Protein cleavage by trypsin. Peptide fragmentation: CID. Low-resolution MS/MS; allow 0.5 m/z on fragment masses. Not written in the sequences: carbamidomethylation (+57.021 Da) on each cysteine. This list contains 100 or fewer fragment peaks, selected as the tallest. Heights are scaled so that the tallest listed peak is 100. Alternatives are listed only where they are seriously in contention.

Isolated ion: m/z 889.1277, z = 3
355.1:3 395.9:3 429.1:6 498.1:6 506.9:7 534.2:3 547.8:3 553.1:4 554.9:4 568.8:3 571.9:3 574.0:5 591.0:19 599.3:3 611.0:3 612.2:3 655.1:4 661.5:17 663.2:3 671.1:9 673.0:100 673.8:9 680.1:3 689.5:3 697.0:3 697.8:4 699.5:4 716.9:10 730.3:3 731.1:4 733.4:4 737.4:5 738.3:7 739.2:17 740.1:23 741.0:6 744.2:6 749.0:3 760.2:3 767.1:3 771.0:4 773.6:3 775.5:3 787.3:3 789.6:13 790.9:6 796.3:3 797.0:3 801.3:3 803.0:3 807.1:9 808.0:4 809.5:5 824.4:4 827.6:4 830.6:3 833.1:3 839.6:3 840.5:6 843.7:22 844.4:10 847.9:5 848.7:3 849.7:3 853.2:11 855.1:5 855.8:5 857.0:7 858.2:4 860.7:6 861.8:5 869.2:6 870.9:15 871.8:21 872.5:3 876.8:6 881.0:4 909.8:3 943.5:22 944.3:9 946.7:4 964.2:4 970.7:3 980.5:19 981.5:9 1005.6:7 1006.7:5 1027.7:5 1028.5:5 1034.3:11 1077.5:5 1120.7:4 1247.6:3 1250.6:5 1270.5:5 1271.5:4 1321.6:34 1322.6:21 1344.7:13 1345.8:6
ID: KVEVEAAPEPEAAPPAVPAAEPEAPAK - 0.90
Theoretical neutral mass: 2664.3647 Da | Explained intensity: 33% | Bond coverage: 5 of 26 | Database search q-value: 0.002 | Precursor neutral mass: 2664.361 Da | Residues the ladder does not order: K1-P8, E9-A12, P15-V17, P18-K27
Ion assignments:
673.0 → y14^2+
1321.6 → b13
843.7 → b17^2+
1322.6 → b13 13C
980.5 → y10
661.5 → b13^2+
1344.7 → y14
981.5 → y10 13C
1345.8 → y14 13C
1250.6 → b12
824.4 → b8
1247.6 → y13